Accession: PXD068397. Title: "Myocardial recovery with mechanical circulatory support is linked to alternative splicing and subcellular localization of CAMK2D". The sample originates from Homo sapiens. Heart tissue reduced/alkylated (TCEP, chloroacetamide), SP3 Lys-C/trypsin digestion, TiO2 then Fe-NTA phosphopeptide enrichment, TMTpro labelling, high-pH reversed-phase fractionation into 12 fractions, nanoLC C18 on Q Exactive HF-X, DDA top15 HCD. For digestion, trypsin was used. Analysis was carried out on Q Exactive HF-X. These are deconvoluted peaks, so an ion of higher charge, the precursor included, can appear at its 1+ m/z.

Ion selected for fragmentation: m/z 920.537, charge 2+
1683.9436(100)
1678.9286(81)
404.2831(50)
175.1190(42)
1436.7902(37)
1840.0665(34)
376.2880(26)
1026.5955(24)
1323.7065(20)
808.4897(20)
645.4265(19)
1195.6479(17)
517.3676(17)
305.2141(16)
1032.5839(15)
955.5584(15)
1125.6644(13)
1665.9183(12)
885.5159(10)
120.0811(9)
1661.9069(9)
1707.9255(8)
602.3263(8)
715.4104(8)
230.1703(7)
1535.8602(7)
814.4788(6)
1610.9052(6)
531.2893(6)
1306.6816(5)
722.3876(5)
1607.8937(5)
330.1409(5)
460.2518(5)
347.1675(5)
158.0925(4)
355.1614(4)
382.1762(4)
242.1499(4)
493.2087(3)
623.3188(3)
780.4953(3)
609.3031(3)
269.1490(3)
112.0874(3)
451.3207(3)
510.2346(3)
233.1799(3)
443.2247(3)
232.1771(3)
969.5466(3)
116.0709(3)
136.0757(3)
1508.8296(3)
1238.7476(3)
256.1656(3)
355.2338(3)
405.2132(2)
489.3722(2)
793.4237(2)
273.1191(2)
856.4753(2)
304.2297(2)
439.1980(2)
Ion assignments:
175.1190 → y1 +R
347.1675 → y3 +GD
460.2518 → y4 +I
531.2893 → y5 +A
602.3263 → y6 +A
715.4104 → y7 +I
814.4788 → y8 +V
885.5159 → y9 +A
1032.5839 → y10 +F
1195.6479 → y11 +Y
1323.7065 → y12 +Q
1436.7902 → y13 +I
404.2831 → b1 +(tmtpro)-V
517.3676 → b2 +I
645.4265 → b3 +Q
808.4897 → b4 +Y
955.5584 → b5 +F
1026.5955 → b6 +A
1125.6644 → b7 +V
1238.7476 → b8 +I
158.0925 → y1-NH3
273.1191 → y2-NH3
330.1409 → y3-NH3
443.2247 → y4-NH3
1306.6816 → y12-NH3
376.2880 → a1
489.3722 → a2
780.4953 → a4
1840.0665 → precursor
242.1499 → internal-IQ
256.1656 → internal-IAA
355.2338 → internal-AVIA
382.1762 → internal-YFA
405.2132 → internal-IQY
439.1980 → internal-QYF
510.2346 → internal-QYFA
112.0874 → imm. R-NH3
120.0811 → imm. F
136.0757 → imm. Y
305.2141 → tag ion
Match: (tmtpro)-VIQYFAVIAAIGDR
Estimated confidence: confident, 99%
Modified residues: a TMTpro tag on the N-terminus
Calculated mass: 1839.0579 Da
Bond coverage: 12 of 13
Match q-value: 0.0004
Protein match: Myosin-7 (MYH7, P12883)
Position in protein: 191-204
Taxon: Homo sapiens
Observed mass: 1839.059 Da